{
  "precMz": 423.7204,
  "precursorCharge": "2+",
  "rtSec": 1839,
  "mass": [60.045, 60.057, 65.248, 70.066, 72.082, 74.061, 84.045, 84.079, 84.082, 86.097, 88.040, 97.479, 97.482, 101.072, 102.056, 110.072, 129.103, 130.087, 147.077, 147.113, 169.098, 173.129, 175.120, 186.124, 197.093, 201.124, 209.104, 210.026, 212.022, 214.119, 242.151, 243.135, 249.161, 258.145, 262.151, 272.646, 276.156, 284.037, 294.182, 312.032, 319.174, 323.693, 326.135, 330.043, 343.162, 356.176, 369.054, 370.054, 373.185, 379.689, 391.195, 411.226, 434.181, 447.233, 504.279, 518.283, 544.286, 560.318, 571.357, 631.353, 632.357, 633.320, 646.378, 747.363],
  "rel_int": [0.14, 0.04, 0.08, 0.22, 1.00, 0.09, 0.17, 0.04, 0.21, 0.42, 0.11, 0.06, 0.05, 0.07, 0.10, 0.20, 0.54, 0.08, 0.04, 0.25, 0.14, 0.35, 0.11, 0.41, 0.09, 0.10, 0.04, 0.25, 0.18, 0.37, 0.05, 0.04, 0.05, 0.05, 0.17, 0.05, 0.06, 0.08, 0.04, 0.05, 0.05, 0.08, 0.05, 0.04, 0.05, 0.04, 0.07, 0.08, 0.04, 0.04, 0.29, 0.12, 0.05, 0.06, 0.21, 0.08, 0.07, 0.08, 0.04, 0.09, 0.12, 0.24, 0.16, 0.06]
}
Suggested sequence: VNELESR (95%)
PTMs: none
Formula: C34H59N11O14
Precursor error: +2.3 ppm
Intensity explained: 45%
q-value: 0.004
Neutral mass: 845.426 Da
Residues the ladder does not order: none
Peak annotations: 175.120 -> y1, 262.151 -> y2, 391.195 -> y3, 504.279 -> y4, 633.320 -> y5, 747.363 -> y6, 214.119 -> b2, 343.162 -> b3, 373.185 -> y3-H2O, 197.093 -> b2-NH3, 326.135 -> b3-NH3, 186.124 -> a2, 60.045 -> imm S, 72.082 -> imm V, 84.045 -> imm E-H2O, 86.097 -> imm L/I, 102.056 -> imm E

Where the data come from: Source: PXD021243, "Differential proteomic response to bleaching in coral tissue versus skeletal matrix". Sample conditions: organism: Montipora capitata; material: skeletal matrix; treatment: non-bleached. Digestion protease: trypsin. Fragmentation by HCD; spectra measured on Q Exactive.